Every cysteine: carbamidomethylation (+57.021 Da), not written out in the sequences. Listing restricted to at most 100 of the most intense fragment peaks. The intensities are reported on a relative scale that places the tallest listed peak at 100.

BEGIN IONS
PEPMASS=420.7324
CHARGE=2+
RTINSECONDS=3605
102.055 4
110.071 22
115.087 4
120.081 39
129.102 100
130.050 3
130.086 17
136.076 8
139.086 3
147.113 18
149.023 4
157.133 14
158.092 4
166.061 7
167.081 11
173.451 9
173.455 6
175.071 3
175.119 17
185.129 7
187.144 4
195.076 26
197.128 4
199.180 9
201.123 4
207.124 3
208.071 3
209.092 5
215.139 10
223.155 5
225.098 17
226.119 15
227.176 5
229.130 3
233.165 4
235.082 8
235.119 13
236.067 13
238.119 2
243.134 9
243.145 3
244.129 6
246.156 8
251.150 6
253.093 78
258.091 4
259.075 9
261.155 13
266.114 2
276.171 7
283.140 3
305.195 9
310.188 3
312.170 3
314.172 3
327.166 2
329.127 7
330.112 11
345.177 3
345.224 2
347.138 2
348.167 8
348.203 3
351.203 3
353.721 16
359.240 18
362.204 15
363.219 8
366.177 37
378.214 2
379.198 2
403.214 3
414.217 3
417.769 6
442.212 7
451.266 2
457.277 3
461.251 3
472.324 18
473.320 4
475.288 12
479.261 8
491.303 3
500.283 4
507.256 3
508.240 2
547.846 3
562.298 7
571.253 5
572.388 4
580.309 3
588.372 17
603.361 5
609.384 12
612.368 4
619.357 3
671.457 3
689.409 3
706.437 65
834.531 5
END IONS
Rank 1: DHLLTNK
Assignment confidence: high
Not ruled out: n/a
Molecular formula: C36H61N11O12
Cleavages seen: 6 of 6
Protein match: Fumarate reductase flavoprotein subunit (frdA, A0AA86AJI6)
Observed mass: 839.450 Da
Cleavage: one end was not made by the enzyme
Fragment assignments: 129.102 y1-18 | 253.093 b2 | 366.177 b3 | 110.071 immonium H | 147.113 y1 | 225.098 a2 | 588.372 y5 | 130.086 y1-17 | 362.204 y3 | 261.155 y2 | 475.288 y4 | 235.082 b2-18 | 363.219 y6^2 | 479.261 b4 | 348.167 b3-18 | 562.298 b5-18 | 244.129 y2-17 | 580.309 b5 | 345.177 y3-17 | 461.251 b4-18 | 457.277 y4-18 | 243.145 y2-18 | 451.266 a4

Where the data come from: The study covers Sulfurospirillum multivorans and Sulfurospirillum cavolei NBRC 109482. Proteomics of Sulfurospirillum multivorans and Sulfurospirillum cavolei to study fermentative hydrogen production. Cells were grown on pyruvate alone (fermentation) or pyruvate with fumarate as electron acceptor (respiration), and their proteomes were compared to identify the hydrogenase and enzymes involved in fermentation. The sample: material: cells; extract: crude extract, short SDS gel cleanup. The digest was prepared with trypsin. Fragmentation: HCD; instrument: Orbitrap Fusion.